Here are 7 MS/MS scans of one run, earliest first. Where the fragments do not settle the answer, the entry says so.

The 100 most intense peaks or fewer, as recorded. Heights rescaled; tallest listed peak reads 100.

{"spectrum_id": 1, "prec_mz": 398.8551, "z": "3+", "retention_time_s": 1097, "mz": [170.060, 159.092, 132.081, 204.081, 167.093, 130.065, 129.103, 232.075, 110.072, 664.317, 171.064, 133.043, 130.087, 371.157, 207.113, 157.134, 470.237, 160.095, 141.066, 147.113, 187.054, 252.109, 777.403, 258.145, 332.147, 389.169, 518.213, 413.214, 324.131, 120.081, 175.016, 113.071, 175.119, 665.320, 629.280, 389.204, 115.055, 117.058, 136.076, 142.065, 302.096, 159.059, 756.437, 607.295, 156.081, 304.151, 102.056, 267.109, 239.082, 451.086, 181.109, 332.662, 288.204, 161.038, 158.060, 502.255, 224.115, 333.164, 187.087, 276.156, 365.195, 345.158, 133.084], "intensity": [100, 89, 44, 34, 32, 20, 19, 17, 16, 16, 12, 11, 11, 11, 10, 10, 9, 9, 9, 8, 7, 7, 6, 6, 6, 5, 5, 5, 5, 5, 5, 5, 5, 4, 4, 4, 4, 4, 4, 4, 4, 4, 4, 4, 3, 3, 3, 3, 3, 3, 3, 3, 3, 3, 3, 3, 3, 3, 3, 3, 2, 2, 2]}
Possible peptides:
1) WC(cam)AIGH(cam)HEK | possible
2) WC(cam)AIGHH(cam)EK | unlikely
Measured neutral mass: 1193.543 Da
Peak annotations under the best match: 102.056 [immonium E], 110.072 [immonium H], 129.103 [y1-H2O], 130.087 [y1-NH3], 133.043 [immonium C(cam)], 147.113 [y1], 159.092 [immonium W], 160.095 [immonium W isotope], 207.113 [y3++], 258.145 [y2-H2O], 276.156 [y2], 304.151 [y4++], 332.662 [y5++], 333.164 [y5++ isotope], 345.158 [int(C(cam)AI)], 365.195 [int(IGH(cam))], 389.169 [int(GH(cam)H)], 389.204 [y6++], 413.214 [y3], 502.255 [int(IGH(cam)H)], 518.213 [int(GH(cam)HE)], 607.295 [y4], 664.317 [y5], 665.320 [y5 isotope], 777.403 [y6]

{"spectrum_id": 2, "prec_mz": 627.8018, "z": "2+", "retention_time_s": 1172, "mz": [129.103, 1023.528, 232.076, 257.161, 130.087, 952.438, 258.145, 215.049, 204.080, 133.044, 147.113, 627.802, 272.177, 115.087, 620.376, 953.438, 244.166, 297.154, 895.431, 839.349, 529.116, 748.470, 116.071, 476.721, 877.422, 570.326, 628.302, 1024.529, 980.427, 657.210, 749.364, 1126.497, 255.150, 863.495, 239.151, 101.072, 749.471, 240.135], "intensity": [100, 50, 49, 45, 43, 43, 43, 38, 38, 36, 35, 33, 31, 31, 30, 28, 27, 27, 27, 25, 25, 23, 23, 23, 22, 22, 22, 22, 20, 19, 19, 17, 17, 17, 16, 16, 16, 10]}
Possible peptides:
1) AC(cam)C(cam)DKPLLQK with a sodium ion in place of a proton (+21.982 Da) (unlocalised) | probable
Measured neutral mass: 1253.589 Da
Peak annotations: 101.072 [immonium Q], 129.103 [y1-H2O], 130.087 [y1-NH3], 133.044 [immonium C(cam)], 147.113 [y1], 204.080 [a2], 232.076 [b2], 257.161 [y2-H2O], 258.145 [y2-NH3], 529.116 [b4], 627.802 [prec++], 628.302 [prec++ isotope], 657.210 [b5], 863.495 [y7], 952.438 [a8], 953.438 [a8 isotope], 980.427 [b8], 1023.528 [y8], 1024.529 [y8 isotope]

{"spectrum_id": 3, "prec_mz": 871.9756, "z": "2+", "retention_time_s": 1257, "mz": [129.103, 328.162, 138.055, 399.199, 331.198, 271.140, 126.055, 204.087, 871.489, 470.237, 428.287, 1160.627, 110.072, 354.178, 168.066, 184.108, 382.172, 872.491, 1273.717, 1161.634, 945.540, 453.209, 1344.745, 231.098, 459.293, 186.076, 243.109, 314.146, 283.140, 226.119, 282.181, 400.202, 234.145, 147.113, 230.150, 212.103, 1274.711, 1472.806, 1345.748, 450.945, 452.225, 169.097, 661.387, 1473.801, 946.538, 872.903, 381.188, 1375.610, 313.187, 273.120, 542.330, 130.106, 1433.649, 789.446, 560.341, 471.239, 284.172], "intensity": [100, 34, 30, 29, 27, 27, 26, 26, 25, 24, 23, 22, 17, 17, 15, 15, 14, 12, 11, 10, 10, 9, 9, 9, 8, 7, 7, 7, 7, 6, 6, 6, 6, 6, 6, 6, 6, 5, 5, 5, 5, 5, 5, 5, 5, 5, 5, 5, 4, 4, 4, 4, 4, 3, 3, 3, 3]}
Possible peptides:
1) (cam)-VNGAAISQGVQTTKPSK | possible
Measured neutral mass: 1741.937 Da
Peak annotations: 129.103 [a1], 130.106 [a1 isotope], 147.113 [y1], 230.150 [int(TK)], 234.145 [y2], 243.109 [int(NGA)], 271.140 [b2], 273.120 [int(SQG)], 313.187 [y3-H2O], 314.146 [int(NGAA)], 328.162 [b3], 331.198 [y3], 381.188 [b4-H2O], 382.172 [b4-NH3], 399.199 [b4], 400.202 [b4 isotope], 452.225 [b5-H2O], 453.209 [b5-NH3], 459.293 [y4], 470.237 [b5], 471.239 [b5 isotope], 542.330 [y5-H2O], 560.341 [y5], 661.387 [y6], 789.446 [y7], 945.540 [y9], 946.538 [y9 isotope], 1160.627 [y11], 1161.634 [y11 isotope], 1273.717 [y12], 1274.711 [y12 isotope], 1344.745 [y13], 1345.748 [y13 isotope], 1472.806 [y15], 1473.801 [y15 isotope]

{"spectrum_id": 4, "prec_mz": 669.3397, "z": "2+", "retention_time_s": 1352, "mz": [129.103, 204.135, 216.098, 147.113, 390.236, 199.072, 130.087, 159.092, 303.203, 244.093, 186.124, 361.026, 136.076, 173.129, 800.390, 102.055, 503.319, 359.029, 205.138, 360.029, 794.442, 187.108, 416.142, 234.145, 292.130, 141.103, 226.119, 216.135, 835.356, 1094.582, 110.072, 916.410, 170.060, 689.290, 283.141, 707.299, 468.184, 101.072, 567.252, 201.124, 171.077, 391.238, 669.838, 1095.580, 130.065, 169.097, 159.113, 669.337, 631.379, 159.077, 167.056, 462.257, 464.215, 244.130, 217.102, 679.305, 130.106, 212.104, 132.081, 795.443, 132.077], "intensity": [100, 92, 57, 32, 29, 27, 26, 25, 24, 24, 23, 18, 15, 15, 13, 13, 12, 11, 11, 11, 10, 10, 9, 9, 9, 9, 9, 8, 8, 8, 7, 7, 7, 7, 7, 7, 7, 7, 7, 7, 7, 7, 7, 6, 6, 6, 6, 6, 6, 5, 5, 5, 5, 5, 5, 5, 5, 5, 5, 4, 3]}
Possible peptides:
1) (cam)-GEGDKYQLSVGK | likely
Measured neutral mass: 1336.665 Da
Peak annotations: 101.072 [immonium Q], 102.055 [immonium E], 129.103 [y1-H2O], 130.087 [y1-NH3], 130.106 [y1-H2O isotope], 136.076 [immonium Y], 147.113 [y1], 173.129 [int(LS-CO)], 186.124 [y2-H2O], 187.108 [y2-NH3], 201.124 [int(LS)], 204.135 [y2], 205.138 [y2 isotope], 216.098 [a2], 216.135 [int(DK-CO)], 217.102 [a2 isotope], 244.093 [b2], 244.130 [int(DK)], 292.130 [int(YQ)], 303.203 [y3], 390.236 [y4], 391.238 [y4 isotope], 416.142 [b4], 464.215 [int(GDKY)], 503.319 [y5], 631.379 [y6], 669.337 [prec++], 669.838 [prec++ isotope], 679.305 [a6], 689.290 [b6-H2O], 707.299 [b6], 794.442 [y7], 795.443 [y7 isotope], 835.356 [b7], 1094.582 [y10], 1095.580 [y10 isotope]

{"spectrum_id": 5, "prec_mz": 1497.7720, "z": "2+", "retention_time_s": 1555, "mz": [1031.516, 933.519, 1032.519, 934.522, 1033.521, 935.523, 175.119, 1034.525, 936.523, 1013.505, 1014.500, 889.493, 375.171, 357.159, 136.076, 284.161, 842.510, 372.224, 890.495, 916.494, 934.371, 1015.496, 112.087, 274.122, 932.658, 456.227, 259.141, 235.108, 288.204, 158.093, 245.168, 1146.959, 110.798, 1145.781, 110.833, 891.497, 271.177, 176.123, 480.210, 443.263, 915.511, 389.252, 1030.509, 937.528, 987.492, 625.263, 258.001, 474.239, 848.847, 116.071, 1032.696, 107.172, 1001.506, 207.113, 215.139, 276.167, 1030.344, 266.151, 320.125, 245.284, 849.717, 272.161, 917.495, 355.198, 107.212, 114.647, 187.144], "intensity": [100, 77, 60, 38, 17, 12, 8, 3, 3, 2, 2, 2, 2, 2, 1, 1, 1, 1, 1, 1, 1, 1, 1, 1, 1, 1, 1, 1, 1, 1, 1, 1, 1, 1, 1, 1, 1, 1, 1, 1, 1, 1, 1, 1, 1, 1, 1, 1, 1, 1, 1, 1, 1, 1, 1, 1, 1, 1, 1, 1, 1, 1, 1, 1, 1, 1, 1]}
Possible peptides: no peptide assigned
Measured neutral mass: 2993.529 Da

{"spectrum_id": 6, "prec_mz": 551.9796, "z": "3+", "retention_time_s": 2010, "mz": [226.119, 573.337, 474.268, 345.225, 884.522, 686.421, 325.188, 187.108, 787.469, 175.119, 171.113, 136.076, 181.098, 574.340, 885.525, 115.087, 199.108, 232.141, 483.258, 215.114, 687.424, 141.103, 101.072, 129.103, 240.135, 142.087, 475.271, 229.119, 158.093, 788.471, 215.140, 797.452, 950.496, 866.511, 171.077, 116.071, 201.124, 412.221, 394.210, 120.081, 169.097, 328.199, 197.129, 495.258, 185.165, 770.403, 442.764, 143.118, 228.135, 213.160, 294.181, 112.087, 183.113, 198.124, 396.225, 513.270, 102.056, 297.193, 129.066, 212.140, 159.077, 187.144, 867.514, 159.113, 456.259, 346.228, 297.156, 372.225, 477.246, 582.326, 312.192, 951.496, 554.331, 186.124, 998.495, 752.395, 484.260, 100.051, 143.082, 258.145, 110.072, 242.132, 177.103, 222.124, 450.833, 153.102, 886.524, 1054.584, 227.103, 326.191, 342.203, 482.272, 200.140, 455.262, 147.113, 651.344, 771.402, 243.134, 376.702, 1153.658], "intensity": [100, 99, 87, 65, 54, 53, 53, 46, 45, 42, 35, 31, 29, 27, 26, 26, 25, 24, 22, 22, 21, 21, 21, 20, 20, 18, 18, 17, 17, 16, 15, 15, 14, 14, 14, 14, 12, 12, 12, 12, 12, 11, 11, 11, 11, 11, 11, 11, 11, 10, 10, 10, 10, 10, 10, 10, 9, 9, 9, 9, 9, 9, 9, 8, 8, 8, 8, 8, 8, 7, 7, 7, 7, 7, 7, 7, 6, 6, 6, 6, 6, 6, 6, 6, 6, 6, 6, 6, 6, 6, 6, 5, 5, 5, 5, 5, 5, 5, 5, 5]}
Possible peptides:
1) K(cm)APQVSTPTLVEIGR | likely
2) (cm)-KAPQVSTPTLVEIGR | unlikely
Measured neutral mass: 1652.917 Da
Peak annotations under the best match: 101.072 [immonium Q], 102.056 [immonium E], 112.087 [immonium R-NH3], 143.118 [int(IG-CO)], 158.093 [y1-NH3], 159.113 [a1], 169.097 [b3-H2O++], 171.113 [int(IG)], 175.119 [y1], 181.098 [int(TP-H2O)], 185.165 [int(LV-CO)], 187.108 [int(VS)], 187.144 [int(TL-CO)], 197.129 [int(TL-H2O)], 198.124 [int(PQ-CO)], 199.108 [int(TP)], 200.140 [int(QV-CO)], 201.124 [int(VE-CO)], 213.160 [int(LV)], 215.114 [y2-NH3], 215.140 [int(TL)], 226.119 [int(PQ)], 228.135 [int(QV)], 229.119 [int(VE)], 232.141 [y2], 240.135 [b2-H2O], 242.132 [b4++], 243.134 [int(EI)], 258.145 [b2], 294.181 [int(PTL-H2O)], 297.156 [int(APQ)], 312.192 [int(PTL)], 325.188 [int(PQV)], 326.191 [int(PQV) isotope], 328.199 [y3-NH3], 342.203 [int(LVE)], 345.225 [y3], 346.228 [y3 isotope], 376.702 [b7-H2O++], 396.225 [int(APQV)], 412.221 [int(PQVS)], 442.764 [y8++], 455.262 [a4], 456.259 [y4-H2O], 474.268 [y4], 475.271 [y4 isotope], 483.258 [b4], 484.260 [b4 isotope], 513.270 [int(PQVST)], 554.331 [a5], 573.337 [y5], 574.340 [y5 isotope], 582.326 [b5], 651.344 [b6-H2O], 686.421 [y6], 687.424 [y6 isotope], 752.395 [b7-H2O], 770.403 [b7], 771.402 [b7 isotope], 787.469 [y7], 788.471 [y7 isotope], 866.511 [y8-H2O], 867.514 [y8-H2O isotope], 884.522 [y8], 885.525 [y8 isotope], 886.524 [y8 2nd isotope], 950.496 [b9-H2O], 951.496 [b9-H2O isotope], 1054.584 [y10-H2O], 1153.658 [y11-H2O]

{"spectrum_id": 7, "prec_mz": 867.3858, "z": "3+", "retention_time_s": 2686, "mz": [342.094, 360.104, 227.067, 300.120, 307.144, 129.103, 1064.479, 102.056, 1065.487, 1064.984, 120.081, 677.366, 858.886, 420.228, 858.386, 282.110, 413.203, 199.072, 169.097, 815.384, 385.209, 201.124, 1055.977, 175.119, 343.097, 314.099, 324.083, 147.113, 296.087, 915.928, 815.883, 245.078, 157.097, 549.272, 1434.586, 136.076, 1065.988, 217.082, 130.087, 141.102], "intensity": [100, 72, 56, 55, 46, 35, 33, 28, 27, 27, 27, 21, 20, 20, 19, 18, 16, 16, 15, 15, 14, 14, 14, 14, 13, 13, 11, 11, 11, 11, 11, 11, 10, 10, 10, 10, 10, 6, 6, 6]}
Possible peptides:
1) EDDLPSDLPALAADFAEDKEIC(cam)K with a calcium ion in place of two protons (+37.947 Da) (unlocalised) | possible
Measured neutral mass: 2599.136 Da
Peak annotations: 102.056 [a1], 120.081 [immonium F], 129.103 [y1-H2O], 130.087 [y1-NH3], 141.102 [int(PA-CO)], 147.113 [y1], 169.097 [int(PA)], 217.082 [a2], 227.067 [b2-H2O], 245.078 [b2], 282.110 [int(PSD-H2O)], 300.120 [int(PSD)], 307.144 [y2], 342.094 [b3-H2O], 343.097 [b3-H2O isotope], 360.104 [b3], 413.203 [int(DLPS)], 420.228 [y3], 549.272 [y4], 677.366 [y5], 858.386 [y15++], 858.886 [y15++ isotope], 1055.977 [y19-NH3++], 1064.479 [y19++], 1064.984 [y19++ isotope], 1065.487 [y19++ 2nd isotope], 1065.988 [y19++ 3rd isotope], 1434.586 [y12]

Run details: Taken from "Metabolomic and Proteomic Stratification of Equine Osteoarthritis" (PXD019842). Sample from Equus caballus. For digestion, trypsin was used. MS used: Q Exactive.